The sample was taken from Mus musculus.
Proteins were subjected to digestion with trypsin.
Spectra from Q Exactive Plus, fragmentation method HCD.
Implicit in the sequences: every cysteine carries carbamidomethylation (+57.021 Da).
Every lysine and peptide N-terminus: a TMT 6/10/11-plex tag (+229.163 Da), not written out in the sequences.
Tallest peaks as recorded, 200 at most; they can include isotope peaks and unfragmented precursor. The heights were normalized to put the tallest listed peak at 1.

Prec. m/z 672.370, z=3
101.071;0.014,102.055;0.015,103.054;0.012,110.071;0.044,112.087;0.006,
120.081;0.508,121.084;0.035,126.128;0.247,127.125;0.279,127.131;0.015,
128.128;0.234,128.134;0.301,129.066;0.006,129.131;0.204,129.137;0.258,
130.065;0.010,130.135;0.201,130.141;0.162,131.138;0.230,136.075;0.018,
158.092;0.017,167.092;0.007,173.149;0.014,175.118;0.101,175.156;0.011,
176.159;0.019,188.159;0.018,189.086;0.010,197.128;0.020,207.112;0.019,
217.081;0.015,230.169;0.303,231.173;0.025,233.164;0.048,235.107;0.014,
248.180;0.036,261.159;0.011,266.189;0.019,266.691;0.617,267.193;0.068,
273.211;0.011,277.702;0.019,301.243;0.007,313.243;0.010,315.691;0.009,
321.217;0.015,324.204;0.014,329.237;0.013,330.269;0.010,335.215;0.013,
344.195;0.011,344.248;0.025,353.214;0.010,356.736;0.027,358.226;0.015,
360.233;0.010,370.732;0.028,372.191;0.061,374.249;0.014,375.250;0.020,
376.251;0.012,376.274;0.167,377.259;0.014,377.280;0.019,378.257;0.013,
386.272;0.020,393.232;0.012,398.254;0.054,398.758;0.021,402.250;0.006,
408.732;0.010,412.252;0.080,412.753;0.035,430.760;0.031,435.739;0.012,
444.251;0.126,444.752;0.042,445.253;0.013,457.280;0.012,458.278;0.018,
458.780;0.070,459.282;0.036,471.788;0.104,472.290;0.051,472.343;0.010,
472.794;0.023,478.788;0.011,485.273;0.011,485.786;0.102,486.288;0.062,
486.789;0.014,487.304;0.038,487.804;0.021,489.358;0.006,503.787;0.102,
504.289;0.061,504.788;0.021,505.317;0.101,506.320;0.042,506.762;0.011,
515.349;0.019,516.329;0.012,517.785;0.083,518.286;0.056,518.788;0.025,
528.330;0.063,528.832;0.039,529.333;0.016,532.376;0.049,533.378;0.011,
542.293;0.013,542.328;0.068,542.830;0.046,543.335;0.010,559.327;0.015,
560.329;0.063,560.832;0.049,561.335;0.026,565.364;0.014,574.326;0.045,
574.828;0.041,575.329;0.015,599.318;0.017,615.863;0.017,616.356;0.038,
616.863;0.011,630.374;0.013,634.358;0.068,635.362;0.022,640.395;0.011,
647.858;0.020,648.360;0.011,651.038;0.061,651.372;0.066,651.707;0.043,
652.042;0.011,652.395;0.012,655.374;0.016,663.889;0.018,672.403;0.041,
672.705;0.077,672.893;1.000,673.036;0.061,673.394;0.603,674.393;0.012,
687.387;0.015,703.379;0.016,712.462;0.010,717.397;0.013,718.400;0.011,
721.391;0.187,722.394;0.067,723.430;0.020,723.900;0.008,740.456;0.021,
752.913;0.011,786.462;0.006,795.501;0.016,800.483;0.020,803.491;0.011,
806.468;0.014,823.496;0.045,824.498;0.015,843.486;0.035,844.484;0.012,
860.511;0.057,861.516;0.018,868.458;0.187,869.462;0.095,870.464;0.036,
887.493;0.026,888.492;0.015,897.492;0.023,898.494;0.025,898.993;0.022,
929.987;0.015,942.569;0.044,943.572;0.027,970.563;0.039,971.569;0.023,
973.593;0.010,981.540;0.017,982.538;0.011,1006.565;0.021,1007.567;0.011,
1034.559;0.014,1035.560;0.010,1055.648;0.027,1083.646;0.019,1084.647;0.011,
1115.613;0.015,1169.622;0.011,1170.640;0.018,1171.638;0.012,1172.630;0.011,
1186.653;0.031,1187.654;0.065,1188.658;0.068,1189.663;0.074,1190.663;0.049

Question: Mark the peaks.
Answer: 376.274: y1 | 505.317: y2 | 634.358: y3 | 721.391: y4 | 868.458: y5 | 981.540: y6 | 386.272: b1 | 335.215: b4++ | 740.456: b5 | 370.732: b5++ | 887.493: b6 | 444.251: b6++ | 1034.559: b7 | 517.785: b7++ | 574.326: b8++ | 647.858: b9++ | 487.304: y2-H2O | 703.379: y4-H2O | 565.364: b3-NH3 | 652.395: b4-NH3 | 723.430: b5-NH3 | 823.496: b6-CH4SO | 435.739: b6-NH3++ | 970.563: b7-CH4SO | 1083.646: b8-CH4SO | 712.462: a5 | 1006.565: a7 | 651.038: precursor-CH4SO+++ | 102.055: immonium E | 112.087: immonium R-NH3 | 120.081: immonium F | 230.169: whole tag | 126.128: reporter ion | 127.125: reporter ion | 127.131: reporter ion | 128.128: reporter ion | 128.134: reporter ion | 129.131: reporter ion | 129.137: reporter ion | 130.135: reporter ion | 130.141: reporter ion | 131.138: reporter ion | 121.084: immonium F M+1 | 231.173: whole tag M+1 | 377.280: y1 M+1 | 444.752: b6++ M+1 | 445.253: b6++ M+2 | 506.320: y2 M+1 | 518.286: b7++ M+1 | 518.788: b7++ M+2 | 574.828: b8++ M+1 | 575.329: b8++ M+2 | 635.362: y3 M+1 | 648.360: b9++ M+1 | 651.372: precursor-CH4SO+++ M+1 | 651.707: precursor-CH4SO+++ M+2 | 652.042: precursor-CH4SO+++ M+3 | 722.394: y4 M+1 | 824.498: b6-CH4SO M+1 | 869.462: y5 M+1 | 870.464: y5 M+2 | 888.492: b6 M+1 | 971.569: b7-CH4SO M+1 | 982.538: y6 M+1 | 1007.567: a7 M+1 | 1035.560: b7 M+1 | 1084.647: b8-CH4SO M+1

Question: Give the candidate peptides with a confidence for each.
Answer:
1) RPVSAM[+15.9949]FIFSEEK, 99%

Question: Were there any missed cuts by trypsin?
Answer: No, none.

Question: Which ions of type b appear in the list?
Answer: b1, b4, b5, b6, b7, b8 and b9.